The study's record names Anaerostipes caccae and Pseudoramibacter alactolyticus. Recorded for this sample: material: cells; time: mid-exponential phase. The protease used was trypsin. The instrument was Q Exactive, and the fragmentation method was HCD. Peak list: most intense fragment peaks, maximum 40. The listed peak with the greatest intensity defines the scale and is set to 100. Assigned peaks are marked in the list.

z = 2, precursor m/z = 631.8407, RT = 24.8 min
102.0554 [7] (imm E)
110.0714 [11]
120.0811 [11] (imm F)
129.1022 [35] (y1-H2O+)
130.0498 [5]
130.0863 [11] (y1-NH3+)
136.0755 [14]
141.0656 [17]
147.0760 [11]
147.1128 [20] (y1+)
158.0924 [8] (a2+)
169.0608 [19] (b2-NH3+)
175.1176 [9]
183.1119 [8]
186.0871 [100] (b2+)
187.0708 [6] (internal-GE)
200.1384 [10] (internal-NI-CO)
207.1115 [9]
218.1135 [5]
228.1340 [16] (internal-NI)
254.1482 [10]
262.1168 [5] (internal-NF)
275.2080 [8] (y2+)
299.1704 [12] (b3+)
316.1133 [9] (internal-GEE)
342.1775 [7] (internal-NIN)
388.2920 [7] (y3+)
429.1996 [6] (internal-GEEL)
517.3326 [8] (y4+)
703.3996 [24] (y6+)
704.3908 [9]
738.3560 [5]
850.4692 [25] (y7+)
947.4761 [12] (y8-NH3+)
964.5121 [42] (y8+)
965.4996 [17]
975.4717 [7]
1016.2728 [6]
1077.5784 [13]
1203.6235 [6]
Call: ANINFGEELKK
Confidence in the match: confident, 99%
PTMs: none | Elemental formula: C56H91N15O18 | Monoisotopic mass: 1261.6667 Da | Precursor mass error: +0.2 ppm | Backbone bonds with an ion: 8 of 10 | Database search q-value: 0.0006 | Taxon: Pseudoramibacter alactolyticus | Precursor neutral mass: 1261.667 Da | Residues the ladder does not order: A1-N2, G6-E7